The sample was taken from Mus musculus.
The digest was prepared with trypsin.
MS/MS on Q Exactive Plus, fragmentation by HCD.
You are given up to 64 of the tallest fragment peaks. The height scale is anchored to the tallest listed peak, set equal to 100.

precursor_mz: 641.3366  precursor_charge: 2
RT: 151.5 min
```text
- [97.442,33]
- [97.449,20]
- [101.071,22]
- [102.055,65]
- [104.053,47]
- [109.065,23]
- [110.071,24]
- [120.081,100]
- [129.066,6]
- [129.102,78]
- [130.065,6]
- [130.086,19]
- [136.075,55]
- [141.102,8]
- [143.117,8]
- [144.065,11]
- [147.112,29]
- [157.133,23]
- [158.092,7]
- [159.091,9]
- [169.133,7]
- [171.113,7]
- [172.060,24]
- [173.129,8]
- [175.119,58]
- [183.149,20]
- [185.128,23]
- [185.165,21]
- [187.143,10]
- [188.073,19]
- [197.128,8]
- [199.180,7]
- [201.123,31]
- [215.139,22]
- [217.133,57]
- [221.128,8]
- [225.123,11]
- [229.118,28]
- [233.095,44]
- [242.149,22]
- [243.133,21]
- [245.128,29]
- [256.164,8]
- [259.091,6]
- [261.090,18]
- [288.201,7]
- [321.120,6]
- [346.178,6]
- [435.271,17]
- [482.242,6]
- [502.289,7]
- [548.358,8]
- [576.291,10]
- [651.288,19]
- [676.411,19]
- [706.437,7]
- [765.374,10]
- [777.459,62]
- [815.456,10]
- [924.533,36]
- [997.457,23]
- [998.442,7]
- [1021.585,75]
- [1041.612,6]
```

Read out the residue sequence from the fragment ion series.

With m/z 641.3366 and charge 2+, the precursor has a neutral mass of 1280.659 Da.

y ladder, read from the C-terminal end, beginning with water plus a proton (19.018):
y1 175.119: +156.101 = R
y2 288.201: +113.082 = L/I
y3 435.271: +147.070 = F
y4 548.358: +113.087 = L/I
y5 676.411: +128.053 = Q
y6 777.459: +101.048 = T
y7 924.533: +147.074 = F
y8 1021.585: +97.052 = P
Last y ion to MH+: 260.08 = a gap that could be E + M

From these steps alone: <gap 260.08>PFTQLFLR. Mass does not tell L from I, so L stands for either.

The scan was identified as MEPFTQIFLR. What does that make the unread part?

ME weighs 260.083, for the gap of 260.08.
Whole peptide: calculated 1280.659 Da, measured 1280.659.

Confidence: confident
Assignments: 101.071 = imm. Q | 102.055 = imm. E | 104.053 = imm. M | 120.081 = imm. F | 158.092 = y1-NH3 | 175.119 = y1 | 233.095 = a2 | 261.090 = b2 | 288.201 = y2 | 346.178 = internal PFT | 435.271 = y3 | 502.289 = y8-H2O++ | 548.358 = y4 | 676.411 = y5 | 777.459 = y6 | 924.533 = y7 | 1021.585 = y8